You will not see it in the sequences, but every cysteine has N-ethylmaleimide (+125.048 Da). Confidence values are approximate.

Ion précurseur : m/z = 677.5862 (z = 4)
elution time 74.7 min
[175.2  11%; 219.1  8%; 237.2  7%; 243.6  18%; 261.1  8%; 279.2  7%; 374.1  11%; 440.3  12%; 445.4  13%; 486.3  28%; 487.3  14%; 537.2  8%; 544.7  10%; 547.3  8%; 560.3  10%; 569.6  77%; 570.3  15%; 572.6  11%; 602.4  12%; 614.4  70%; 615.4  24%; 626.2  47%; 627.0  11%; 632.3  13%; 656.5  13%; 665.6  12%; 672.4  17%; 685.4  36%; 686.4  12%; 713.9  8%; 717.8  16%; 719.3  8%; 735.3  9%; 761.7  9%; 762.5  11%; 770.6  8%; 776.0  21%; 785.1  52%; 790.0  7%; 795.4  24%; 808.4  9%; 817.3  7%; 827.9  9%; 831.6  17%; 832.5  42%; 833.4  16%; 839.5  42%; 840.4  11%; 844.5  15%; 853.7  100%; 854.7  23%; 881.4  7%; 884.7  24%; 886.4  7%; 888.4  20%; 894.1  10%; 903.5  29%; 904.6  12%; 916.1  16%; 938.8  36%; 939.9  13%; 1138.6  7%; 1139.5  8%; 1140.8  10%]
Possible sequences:
- CTYRPAMEGPHTVHVAFAGAPITR - 99%
Mods: only the fixed ones
Formula: C120H183N35O33S2
Mass error: -0.1 ppm
Bonds covered: 11 of 23
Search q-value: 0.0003
Observed mass: 2706.316 Da
Residues the ladder does not order: C1-A6, M7-T12, P21-T23
Ion assignments:
175.2	y1
486.3	y4
279.2	y5 2+
614.4	y6
685.4	y7
832.5	y8
903.5	y9
817.3	b6
735.3	b12 2+
785.1	b13 2+
853.7	b14 2+
569.6	b14 3+
938.8	b16 2+
626.2	b16 3+
632.3	b4-NH3
776.0	b13-H2O 2+
844.5	b14-H2O 2+
894.1	b15-H2O 2+
615.4	y6 M+1
686.4	y7 M+1
833.4	y8 M+1
904.6	y9 M+1

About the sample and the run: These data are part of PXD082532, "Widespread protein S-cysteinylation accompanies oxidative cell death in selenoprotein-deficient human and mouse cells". The study's record names Homo sapiens and Mus musculus. Sample details: extract: in-gel tryptic digest. Cleaved with trypsin. These are HCD spectra acquired on Orbitrap Fusion Lumos. Fragment masses are of low resolution, good to about 0.5 m/z.